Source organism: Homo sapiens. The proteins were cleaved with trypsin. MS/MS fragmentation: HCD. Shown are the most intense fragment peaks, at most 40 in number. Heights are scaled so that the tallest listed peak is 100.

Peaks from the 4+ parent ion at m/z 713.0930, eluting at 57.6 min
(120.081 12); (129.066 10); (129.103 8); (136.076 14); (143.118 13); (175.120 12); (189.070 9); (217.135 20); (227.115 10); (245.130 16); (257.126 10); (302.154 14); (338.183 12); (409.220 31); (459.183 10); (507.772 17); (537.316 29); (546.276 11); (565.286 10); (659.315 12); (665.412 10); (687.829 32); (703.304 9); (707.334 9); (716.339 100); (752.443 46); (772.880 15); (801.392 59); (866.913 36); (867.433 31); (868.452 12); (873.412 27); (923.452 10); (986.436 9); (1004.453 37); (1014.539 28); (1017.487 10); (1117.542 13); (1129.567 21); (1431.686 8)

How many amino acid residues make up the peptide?
Number of residues: 27.

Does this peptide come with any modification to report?
No.

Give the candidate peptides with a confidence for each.
AGQSDPFLGMIMGLGGGMDFDSKKAYR
Conf.: near certain, 99%

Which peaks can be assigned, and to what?
F immonium 120.081; b2 129.066; Y immonium 136.076; y1 175.120; internal GM 189.070; internal PF-CO 217.135; internal PF 245.130; b3 257.126; internal LGM 302.154; y2 338.183; y3 409.220; b5 459.183; y8^2+ 507.772; y4 537.316; internal PFLGM 546.276; y9^2+ 565.286; y11^2+ 659.315; y5 665.412; y12^2+ 687.829; b7 703.304; y13-H2O^2+ 707.334; y13^2+ 716.339; y6 752.443; y14^2+ 772.880; y15^2+ 801.392; y16^2+ 866.913; b9 873.412; y17^2+ 923.452; b10-H2O 986.436; b10 1004.453; y8 1014.539; y19^2+ 1017.487; b11 1117.542; y9 1129.567

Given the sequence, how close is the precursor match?
With a calculated m/z of 713.0909, the error comes to +2.9 ppm.

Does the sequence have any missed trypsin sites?
2 in total, after K23 and K24.

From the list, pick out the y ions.
y1, y2, y3, y4, y5, y6, y8, y9, y11, y12, y13, y14, y15, y16, y17 and y19.